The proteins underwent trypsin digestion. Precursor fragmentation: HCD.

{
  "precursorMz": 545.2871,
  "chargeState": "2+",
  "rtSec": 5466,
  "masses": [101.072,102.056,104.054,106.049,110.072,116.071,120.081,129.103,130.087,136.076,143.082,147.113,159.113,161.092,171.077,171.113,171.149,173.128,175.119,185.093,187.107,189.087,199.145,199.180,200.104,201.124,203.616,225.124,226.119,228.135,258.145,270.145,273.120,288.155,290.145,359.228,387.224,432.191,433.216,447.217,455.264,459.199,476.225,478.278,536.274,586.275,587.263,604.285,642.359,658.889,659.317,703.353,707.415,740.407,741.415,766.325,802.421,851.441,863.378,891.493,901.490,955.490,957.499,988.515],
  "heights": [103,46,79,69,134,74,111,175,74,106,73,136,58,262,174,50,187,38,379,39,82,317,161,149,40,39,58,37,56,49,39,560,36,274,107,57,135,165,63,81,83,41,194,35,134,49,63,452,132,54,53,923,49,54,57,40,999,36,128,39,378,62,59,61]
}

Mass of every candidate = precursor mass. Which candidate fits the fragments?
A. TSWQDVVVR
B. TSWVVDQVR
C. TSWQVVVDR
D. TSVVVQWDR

D (TSVVVQWDR). b and y ions matched to peaks: 4 for A, 4 for B, 5 for C and 11 for D.

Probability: 99%
Peak annotations:
175.12: y1
290.15: y2
476.23: y3
604.29: y4
703.35: y5
802.42: y6
901.49: y7
988.52: y8
189.09: b2
288.16: b3
387.22: b4
273.12: y2-NH3
459.20: y3-NH3
586.28: y4-H2O
587.26: y4-NH3
171.08: b2-H2O
270.15: b3-H2O
161.09: a2
359.23: a4
159.11: int. SV-CO
171.15: int. VV-CO
187.11: int. SV
199.15: int. VV
228.14: int. VQ
101.07: imm Q